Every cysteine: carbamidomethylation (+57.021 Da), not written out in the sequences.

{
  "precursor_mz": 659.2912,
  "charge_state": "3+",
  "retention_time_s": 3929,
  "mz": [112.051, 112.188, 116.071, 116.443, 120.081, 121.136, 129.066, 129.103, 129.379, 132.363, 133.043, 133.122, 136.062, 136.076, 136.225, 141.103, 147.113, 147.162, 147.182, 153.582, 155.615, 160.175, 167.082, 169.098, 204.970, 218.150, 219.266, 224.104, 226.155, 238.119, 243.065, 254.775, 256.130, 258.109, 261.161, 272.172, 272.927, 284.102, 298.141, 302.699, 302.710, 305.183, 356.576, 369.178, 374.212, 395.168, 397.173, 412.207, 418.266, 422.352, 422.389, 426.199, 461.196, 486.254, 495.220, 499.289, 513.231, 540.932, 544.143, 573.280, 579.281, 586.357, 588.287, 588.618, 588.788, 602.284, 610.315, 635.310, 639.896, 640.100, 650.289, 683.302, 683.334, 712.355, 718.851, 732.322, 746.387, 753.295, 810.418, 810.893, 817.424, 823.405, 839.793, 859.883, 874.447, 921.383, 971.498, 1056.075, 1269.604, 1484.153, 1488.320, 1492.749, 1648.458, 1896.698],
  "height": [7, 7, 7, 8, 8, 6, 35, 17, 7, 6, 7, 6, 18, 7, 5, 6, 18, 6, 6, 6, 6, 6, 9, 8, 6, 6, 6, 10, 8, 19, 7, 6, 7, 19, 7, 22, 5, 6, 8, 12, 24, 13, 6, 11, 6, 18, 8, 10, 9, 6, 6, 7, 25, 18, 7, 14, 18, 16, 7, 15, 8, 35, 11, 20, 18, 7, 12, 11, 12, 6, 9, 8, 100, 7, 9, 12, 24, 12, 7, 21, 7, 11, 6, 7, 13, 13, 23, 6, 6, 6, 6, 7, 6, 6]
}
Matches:
  GAEPSAPGGGGS[+79.9663]PGACPALGTK	0.99
Modifications: phosphorylation on S12 | Molecular formula: C78H127N24O32PS | Calculated mass: 1974.8507 Da | Precursor error: +0.6 ppm | Protein: Reticulon-3 (RTN3, O95197) | Position in protein: 19-40
Ion assignments:
y1: 147.113
y3: 305.183
y4: 418.266
y6: 586.357
y7: 746.387
y8: 817.424
y9: 874.447
y10: 971.498
y10^2+: 486.254
y16^2+: 732.322
y19^2+: 859.883
b2: 129.066
b3: 258.109
b6: 513.231
y1-H2O: 129.103
y2-NH3^2+: 116.071
y16-H3PO4^2+: 683.334
y17-H3PO4^2+: 718.851
y19-H3PO4^2+: 810.893
b6-H2O: 495.220
internal PSA-H2O: 238.119
internal PSA: 256.130
internal AEP: 298.141
imm. C(cam): 133.043

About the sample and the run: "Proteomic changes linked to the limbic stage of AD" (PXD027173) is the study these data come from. organism=Homo sapiens. Sample details: material: brain tissue, hippocampal formation; clinical group: Alzheimer's disease (Braak stage III-IV); extract: Fe(III)-IMAC phosphopeptide enrichment. Enzymatic digestion was performed using trypsin. Setup: Q Exactive HF, HCD.